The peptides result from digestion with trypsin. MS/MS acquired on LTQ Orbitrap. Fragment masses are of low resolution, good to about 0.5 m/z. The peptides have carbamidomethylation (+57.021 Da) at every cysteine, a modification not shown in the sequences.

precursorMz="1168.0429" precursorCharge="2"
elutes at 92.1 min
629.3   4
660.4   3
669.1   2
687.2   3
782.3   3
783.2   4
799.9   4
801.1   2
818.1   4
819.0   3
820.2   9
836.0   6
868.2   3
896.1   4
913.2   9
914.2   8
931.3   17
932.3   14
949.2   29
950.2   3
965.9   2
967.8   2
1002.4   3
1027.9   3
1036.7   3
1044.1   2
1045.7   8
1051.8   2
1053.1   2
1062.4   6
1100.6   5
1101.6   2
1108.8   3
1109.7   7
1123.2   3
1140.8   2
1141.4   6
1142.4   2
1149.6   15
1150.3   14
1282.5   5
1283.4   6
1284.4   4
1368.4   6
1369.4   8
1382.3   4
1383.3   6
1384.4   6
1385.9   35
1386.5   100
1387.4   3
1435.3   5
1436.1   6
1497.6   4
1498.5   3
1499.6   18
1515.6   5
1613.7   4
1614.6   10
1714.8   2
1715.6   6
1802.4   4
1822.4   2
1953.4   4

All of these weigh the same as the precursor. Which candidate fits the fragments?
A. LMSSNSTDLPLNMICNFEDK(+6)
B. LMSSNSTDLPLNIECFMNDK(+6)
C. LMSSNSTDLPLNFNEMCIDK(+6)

B fits best.

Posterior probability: 99%
Peak labels:
mz,ion
818.1,b8-H2O
820.2,y6
931.3,b9-H2O
949.2,y7 or b9
1002.4,y17++
1045.7,y18++
1062.4,y8
1141.4,b11-H2O
1386.5,y11
1387.4,y11 13C
1497.6,b14-H2O
1499.6,y12
1515.6,b14
1614.6,y13
1715.6,y14